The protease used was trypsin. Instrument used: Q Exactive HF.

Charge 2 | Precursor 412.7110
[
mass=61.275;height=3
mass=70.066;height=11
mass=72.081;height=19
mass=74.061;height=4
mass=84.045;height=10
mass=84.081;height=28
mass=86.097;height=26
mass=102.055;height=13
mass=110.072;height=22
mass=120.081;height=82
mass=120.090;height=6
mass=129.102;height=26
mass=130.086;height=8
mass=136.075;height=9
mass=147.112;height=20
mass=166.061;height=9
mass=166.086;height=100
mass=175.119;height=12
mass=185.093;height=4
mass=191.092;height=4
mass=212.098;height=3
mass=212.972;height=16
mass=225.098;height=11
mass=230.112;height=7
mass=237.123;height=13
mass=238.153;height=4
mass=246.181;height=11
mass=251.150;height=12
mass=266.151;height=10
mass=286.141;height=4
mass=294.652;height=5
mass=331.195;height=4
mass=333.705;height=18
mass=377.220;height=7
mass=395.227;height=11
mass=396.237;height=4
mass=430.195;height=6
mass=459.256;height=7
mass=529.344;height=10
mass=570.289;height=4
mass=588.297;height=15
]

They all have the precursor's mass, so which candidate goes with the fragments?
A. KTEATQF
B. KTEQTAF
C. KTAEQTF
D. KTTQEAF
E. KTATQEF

Option D. Per candidate, the matched b and y ions number 1 for A, 4 for B, 1 for C, 6 for D and 1 for E.

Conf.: probable, 90%
What each peak is: 166.086 (y1); 120.081 (imm(F)); 84.081 (imm(K-NH3)); 588.297 (b5); 102.055 (imm(E)); 237.123 (y2); 84.045 (imm(E-H2O)); 459.256 (b4); 430.195 (internal-TQEA); 294.652 (b5++); 331.195 (b3); 74.061 (imm(T)); 286.141 (b5-NH3++); 570.289 (b5-H2O)